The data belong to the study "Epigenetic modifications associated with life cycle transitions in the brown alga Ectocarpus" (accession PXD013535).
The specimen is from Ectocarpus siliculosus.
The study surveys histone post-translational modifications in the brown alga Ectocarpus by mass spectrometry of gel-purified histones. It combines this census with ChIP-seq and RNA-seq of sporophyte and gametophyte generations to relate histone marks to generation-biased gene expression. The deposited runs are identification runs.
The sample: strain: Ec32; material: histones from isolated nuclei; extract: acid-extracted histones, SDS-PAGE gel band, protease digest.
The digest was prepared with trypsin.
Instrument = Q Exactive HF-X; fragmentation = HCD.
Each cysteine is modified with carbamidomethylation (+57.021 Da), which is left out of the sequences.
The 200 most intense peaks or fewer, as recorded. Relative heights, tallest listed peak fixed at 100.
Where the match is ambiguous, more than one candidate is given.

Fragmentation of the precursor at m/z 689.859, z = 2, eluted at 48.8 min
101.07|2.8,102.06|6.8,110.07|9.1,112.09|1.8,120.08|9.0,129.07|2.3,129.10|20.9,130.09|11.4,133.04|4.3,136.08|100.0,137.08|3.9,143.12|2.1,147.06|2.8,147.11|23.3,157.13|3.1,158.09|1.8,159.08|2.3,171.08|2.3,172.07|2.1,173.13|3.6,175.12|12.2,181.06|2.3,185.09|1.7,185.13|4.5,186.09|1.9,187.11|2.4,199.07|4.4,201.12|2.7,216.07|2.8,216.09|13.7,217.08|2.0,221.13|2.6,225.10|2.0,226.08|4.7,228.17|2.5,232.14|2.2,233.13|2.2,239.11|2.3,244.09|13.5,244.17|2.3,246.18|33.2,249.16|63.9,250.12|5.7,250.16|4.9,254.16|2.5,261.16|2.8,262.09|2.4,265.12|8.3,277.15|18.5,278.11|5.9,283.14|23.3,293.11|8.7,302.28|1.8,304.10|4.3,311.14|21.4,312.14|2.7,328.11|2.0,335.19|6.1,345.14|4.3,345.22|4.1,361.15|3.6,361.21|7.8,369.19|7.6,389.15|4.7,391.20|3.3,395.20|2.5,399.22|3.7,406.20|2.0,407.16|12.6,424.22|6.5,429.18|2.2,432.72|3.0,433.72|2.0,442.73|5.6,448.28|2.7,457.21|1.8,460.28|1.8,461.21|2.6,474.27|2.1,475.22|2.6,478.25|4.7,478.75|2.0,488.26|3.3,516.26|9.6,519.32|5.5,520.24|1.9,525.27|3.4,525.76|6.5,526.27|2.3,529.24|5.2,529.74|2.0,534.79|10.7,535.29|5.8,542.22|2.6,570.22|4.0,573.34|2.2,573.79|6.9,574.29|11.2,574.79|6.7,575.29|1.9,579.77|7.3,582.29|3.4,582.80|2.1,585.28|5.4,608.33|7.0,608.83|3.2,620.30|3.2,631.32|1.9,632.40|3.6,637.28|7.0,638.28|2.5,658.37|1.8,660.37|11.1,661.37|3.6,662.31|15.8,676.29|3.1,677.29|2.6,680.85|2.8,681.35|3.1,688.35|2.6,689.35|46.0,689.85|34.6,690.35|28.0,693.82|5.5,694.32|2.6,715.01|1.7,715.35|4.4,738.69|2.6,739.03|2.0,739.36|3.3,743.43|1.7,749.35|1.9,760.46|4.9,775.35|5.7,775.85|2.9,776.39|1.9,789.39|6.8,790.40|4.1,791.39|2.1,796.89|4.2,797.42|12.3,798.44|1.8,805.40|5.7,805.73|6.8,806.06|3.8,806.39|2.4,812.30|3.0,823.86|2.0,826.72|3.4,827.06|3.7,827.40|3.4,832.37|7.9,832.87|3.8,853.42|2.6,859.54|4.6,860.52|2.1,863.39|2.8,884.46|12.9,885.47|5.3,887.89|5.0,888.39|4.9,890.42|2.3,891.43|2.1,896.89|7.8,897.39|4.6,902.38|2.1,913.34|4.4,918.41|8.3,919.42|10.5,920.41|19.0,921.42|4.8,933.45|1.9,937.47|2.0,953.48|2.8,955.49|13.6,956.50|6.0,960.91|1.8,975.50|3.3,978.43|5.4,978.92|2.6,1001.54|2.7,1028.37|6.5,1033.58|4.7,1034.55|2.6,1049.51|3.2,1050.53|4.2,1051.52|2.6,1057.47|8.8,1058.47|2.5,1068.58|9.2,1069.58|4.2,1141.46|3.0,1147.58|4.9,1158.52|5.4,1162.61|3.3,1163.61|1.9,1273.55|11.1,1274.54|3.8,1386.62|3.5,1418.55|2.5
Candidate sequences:
  YFLASHSVELGR, probability 99%
Chemical formula: C63H95N17O18; Matched intensity: 29%; Cleavages seen: 11 of 11; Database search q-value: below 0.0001; Observed mass: 1377.703 Da; Order not fixed by the main ion series: none
Fragment matches: 102.06 imm(E), 110.07 imm(H), 112.09 imm(R-NH3), 120.08 imm(F), 136.08 imm(Y), 137.08 imm(Y)+i, 158.09 y1-NH3, 175.12 y1, 232.14 y2, 283.14 a2, 311.14 b2, 312.14 b2+i, 345.22 y3, 399.22 y7^2, 424.22 b3, 442.73 y8^2, 474.27 y4, 478.25 y9^2, 478.75 y9^2+i, 534.79 y10^2, 535.29 y10^2+i, 573.34 y5, 574.29 b10^2, 574.79 b10^2+i, 575.29 b10^2+2i, 582.29 b5, 608.33 y11^2, 608.83 y11^2+i, 660.37 y6, 661.37 y6+i, 681.35 precursor-NH3^2, 797.42 y7, 884.46 y8, 885.47 y8+i, 955.49 y9, 956.50 y9+i, 1068.58 y10, 1069.58 y10+i, 1147.58 b10
Likely interfering peptide: IYENYIDTHGNECVDVK (3+), giving 147.11 y1, 246.18 y2, 277.15 b2, 361.21 y3, 406.20 b3, 460.28 y4, 520.24 b4, 749.35 y6, 863.39 y7, 920.41 y8, 1057.47 y9, 1158.52 y10, 1273.55 y11